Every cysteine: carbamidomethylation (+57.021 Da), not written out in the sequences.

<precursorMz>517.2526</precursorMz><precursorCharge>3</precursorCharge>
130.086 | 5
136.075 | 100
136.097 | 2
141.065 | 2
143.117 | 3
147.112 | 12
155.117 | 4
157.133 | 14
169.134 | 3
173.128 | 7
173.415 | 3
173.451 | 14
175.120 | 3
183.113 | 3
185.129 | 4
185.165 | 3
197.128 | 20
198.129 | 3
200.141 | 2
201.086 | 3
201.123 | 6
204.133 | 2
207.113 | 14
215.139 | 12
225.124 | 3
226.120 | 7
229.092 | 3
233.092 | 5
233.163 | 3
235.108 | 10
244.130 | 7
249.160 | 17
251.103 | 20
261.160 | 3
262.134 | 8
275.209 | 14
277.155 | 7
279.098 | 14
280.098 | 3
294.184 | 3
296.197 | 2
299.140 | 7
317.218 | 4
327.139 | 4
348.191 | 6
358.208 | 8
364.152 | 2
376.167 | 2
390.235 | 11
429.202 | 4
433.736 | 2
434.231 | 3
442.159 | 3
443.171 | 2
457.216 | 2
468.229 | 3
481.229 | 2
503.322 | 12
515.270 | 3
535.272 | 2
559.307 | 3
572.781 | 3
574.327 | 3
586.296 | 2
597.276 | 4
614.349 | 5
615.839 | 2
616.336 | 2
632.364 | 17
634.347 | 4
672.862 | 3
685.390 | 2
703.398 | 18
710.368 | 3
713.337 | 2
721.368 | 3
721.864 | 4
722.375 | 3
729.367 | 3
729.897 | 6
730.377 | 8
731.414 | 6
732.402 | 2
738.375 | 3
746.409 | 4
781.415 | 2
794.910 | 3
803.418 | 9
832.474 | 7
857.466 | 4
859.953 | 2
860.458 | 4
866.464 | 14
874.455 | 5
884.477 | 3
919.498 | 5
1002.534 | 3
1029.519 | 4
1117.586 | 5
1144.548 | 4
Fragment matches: 136.08 is immonium Y, 703.40 is y6, 632.36 is y5, 275.21 is y2, 866.46 is y7, 215.14 is a2, 503.32 is y4, 147.11 is y1, 390.24 is y3, 130.09 is y1-NH3, 614.35 is y5-H2O, 1029.52 is y8, 1144.55 is y9, 429.20 is int AEID, 442.16 is int YDY, 572.78 is y9²⁺, 225.12 is b2-H2O, 515.27 is y8²⁺, 364.15 is int YAE, 685.39 is y6-H2O, 433.74 is y7²⁺
Interpretation: ELYDYYAEIDKK, 99%
Formula: C72H104N14O24
Cleavages seen: 9 of 11
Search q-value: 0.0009
Observed mass: 1548.736 Da

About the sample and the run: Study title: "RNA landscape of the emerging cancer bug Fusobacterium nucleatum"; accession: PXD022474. The sample under study is from Fusobacterium nucleatum subsp. nucleatum ATCC 23726. The sample: strain: ATCC 23726. Proteins were subjected to digestion with trypsin. The mass spectrometer used was Orbitrap Fusion, with HCD as the fragmentation method.